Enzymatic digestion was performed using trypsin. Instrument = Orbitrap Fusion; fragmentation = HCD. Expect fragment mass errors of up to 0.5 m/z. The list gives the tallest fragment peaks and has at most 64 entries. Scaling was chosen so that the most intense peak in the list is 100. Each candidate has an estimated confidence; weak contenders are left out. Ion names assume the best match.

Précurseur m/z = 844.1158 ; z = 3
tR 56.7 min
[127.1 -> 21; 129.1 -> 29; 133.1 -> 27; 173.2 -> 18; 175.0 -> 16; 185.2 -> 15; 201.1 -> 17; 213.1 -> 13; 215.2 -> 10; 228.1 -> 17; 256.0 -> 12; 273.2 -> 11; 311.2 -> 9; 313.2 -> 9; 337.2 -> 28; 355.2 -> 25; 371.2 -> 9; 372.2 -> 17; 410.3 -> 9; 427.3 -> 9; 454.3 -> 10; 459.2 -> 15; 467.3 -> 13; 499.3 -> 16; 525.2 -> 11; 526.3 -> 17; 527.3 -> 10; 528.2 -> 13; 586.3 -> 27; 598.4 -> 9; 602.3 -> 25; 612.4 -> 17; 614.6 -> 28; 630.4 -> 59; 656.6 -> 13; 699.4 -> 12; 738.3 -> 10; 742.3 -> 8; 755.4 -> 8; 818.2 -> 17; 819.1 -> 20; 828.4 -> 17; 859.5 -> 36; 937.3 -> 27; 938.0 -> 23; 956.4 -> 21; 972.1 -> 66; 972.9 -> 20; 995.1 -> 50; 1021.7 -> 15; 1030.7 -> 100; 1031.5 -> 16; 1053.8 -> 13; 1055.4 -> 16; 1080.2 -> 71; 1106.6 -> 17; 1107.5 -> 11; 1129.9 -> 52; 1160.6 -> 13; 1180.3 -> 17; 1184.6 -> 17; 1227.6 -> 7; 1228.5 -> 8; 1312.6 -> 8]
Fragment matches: {"y1+ +R": 175.0, "y4+ +PNL": 499.3, "y5+ +S": 586.3, "y6+ +I": 699.4, "y7+ +E": 828.4, "y8+ +Q": 956.4, "y10+ +EV": 1184.6, "y11+ +K": 1312.6, "y15++": 859.5, "y18++ +DGV": 995.1, "y19++ +A": 1030.7, "y20++ +V": 1080.2, "y21++ +V": 1129.9, "y22++ +T": 1180.3, "b2+ +K(+43.01)T": 273.2, "b3+ +V": 372.2, "b2-NH3+": 256.0, "b3-NH3+": 355.2, "b4-NH3+": 454.3, "b5-NH3+": 525.2, "b11++ or y9++": 528.2, "y12++ or b14++": 738.3, "b11+ or y9+": 1055.4}
First choice: K(+43.01)TVVADGVGQGYKEVQEISPNLR
Match probability: 80%
Other candidates: (+43.01)-KTVVADGVGQGYKEVQEISPNLR - 5%
The peaks do not settle the modification site.
Precursor neutral mass: 2529.326 Da